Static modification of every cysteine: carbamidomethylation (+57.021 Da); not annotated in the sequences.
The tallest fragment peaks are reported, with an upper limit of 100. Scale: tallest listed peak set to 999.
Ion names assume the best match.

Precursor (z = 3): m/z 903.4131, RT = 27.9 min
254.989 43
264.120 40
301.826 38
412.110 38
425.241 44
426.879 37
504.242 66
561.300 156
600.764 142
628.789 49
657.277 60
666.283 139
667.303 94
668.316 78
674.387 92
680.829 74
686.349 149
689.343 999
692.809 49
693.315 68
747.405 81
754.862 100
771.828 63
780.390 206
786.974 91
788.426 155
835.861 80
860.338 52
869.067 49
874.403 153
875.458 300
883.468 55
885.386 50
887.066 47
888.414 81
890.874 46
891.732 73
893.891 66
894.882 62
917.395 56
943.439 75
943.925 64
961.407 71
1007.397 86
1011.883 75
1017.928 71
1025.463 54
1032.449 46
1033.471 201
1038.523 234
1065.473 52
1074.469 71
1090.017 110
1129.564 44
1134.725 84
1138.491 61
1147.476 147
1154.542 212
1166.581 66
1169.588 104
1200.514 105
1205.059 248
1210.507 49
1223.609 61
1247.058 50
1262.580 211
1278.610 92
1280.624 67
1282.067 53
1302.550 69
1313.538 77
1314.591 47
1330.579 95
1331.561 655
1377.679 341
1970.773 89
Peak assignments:
- y5, 561.300
- y6 +L, 674.387
- y7 +N, 788.426
- y8 +S, 875.458
- y9 +Y, 1038.523
- y10 +Q, 1166.581
- y11 +G, 1223.609
- y12 +G, 1280.624
- y13 +P, 1377.679
- y13++, 689.343
- y14++ +M, 754.862
- y18++, 1033.471
- y19++ +I, 1090.017
- y20++ +E, 1154.542
- y21++ +T, 1205.059
- y22++ +N[Deamidated], 1262.580
- y23+++ +P, 874.403
- b10, 1200.514
- b10++, 600.764
- b11 +M, 1331.561
- b11++, 666.283
- b14++ +PGG, 771.828
- b15++ +Q, 835.861
- b16++ +Y, 917.395
- b18++ +SN, 1017.928
- b19++ +L, 1074.469
- y13-NH3++, 680.829
- y17-NH3++, 943.439
- b11-H2O, 1313.538
- b11-H2O++, 657.277
- b19-H2O++, 1065.473
Best candidate: SPN[Deamidated]TEIYQHEMPGGQYSNLSQQAK (98%)
PTMs: deamidation on N3; Precursor error: -0.3 ppm; Bond coverage: 16 of 23; Organism: Staphylococcus aureus

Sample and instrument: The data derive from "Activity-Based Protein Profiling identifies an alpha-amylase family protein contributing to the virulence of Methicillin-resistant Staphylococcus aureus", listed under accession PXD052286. The sample analysed here came from Staphylococcus aureus. Live cells labelled with biotinylated probes (2 µM) or DMSO, lysed in RIPA, streptavidin enrichment, on-bead trypsin digestion, C18 cleanup; nanoLC C18 60 min gradient, Orbitrap Exploris 480 DDA Top20; Proteome Discoverer 2.5. Conditions of this sample: strain: USA300 JE2; material: cells; medium: tryptic soy agar with 100 mM MgCl2; time: 24 h growth; extract: streptavidin enrichment of probe-labelled proteins. Protein digestion was performed with trypsin. Fragmentation mode: CID.